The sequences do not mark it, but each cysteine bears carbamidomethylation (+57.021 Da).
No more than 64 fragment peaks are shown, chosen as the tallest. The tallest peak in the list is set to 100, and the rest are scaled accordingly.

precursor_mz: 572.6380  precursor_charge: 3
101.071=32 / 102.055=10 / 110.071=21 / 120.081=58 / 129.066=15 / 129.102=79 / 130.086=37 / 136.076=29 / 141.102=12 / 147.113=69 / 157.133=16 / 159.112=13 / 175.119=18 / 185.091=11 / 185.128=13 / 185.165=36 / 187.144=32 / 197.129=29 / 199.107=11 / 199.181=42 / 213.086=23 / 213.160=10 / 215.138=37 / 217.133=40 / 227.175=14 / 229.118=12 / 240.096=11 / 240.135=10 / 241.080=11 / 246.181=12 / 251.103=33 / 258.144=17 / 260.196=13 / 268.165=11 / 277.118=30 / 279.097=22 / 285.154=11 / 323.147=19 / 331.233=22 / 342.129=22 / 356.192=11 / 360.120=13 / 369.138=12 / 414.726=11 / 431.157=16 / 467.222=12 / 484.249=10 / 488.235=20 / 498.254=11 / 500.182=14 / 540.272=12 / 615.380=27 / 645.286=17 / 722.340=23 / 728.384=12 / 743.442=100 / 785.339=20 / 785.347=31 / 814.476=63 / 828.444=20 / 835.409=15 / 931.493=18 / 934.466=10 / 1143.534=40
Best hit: ITAPDM(ox)ASVAGAANVAIK (prob. 0.85); else ITAPDMSSVAGAANVAIK (prob. 0.15)
Another sequence also explains some of the peaks.
Modifications: oxidation on M6 | Formula: C73H126N20O25S | Calculated monoisotopic mass: 1714.8924 Da | Mass error: -0.1 ppm | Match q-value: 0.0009 | Order not fixed by the main ion series: I1-T2, A3-D5, A7-V9, G11-A12, A13-V15
Labelled peaks (best match): 129.102: y1-H2O, 130.086: y1-NH3, 147.113: y1, 187.144: a2, 197.129: b2-H2O, 215.138: b2, 240.135: internal ASV-H2O, 258.144: internal ASV, 260.196: y2, 268.165: b3-H2O, 285.154: internal ANV, 331.233: y3, 356.192: internal AANV, 360.120: internal PDM(ox), 431.157: internal APDM(ox), 498.254: b5, 615.380: y6, 645.286: b6, 743.442: y8, 785.347: b8-H2O, 814.476: y9

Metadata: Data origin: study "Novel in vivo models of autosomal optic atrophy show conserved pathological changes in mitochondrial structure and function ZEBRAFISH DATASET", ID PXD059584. Taxonomy: Danio rerio. Conditions of this sample: material: larval heads. Proteins were subjected to digestion with trypsin. The instrument in this experiment was Q Exactive. Multiply charged fragments may be listed at their singly charged m/z, since the data were charge-deconvoluted.